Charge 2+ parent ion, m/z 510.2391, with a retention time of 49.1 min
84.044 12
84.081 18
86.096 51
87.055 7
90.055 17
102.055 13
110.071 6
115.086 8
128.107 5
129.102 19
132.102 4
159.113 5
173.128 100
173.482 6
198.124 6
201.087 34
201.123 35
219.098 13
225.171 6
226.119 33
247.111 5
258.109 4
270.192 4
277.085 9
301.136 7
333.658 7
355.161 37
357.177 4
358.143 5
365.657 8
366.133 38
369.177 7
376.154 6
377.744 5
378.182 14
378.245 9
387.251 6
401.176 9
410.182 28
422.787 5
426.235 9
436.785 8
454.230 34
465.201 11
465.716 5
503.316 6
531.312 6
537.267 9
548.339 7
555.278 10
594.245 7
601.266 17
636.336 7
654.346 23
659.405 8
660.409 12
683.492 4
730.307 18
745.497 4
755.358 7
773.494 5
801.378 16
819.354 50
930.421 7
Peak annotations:
90.055 y1
219.098 y2
366.133 y3
465.201 y4
594.245 y5
819.354 y7
201.123 b2
426.235 b4
555.278 b5
654.346 b6
801.378 b7
930.421 b8
201.087 y2-H2O
755.358 y7-CH4SO
537.267 b5-H2O
636.336 b6-H2O
173.128 a2
198.124 internal-PQ-CO
226.119 internal-PQ
247.111 internal-VM[+15.9949]
258.109 internal-QE
277.085 internal-M[+15.9949]E
355.161 internal-PQE
357.177 internal-QEV
358.143 internal-EVM[+15.9949]-H2O
376.154 internal-EVM[+15.9949]
454.230 internal-PQEV
601.266 internal-PQEVM[+15.9949]
730.307 internal-PQEVM[+15.9949]E
84.044 imm. E-H2O
86.096 imm. L/I
102.055 imm. E
Candidate: SLPQEVM[+15.9949]EA (almost certain)
Formula: C42H70N10O17S | Calculated mass: 1018.4641 Da | Mass error: -0.5 ppm | Share of listed intensity explained: 72% | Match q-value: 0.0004 | From protein: Small subunit processome component 20 homolog (UTP20, O75691) | Protein's organism: Homo sapiens | Observed mass: 1018.464 Da

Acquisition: The specimen is from Homo sapiens. Experimental condition: run type: fraction series; strain: SK-N-MC expressing HLA-A*02:01; material: cells; health: Ewing sarcoma; treatment: interferon gamma; dose: 100 IU/mL; time: 24 h; extract: HLA class I peptides (bb7.2 immunoprecipitation); fraction: 8. Data were acquired on peptides that had not been treated with a protease. Fragmentation was carried out by HCD, with Orbitrap Fusion as the instrument.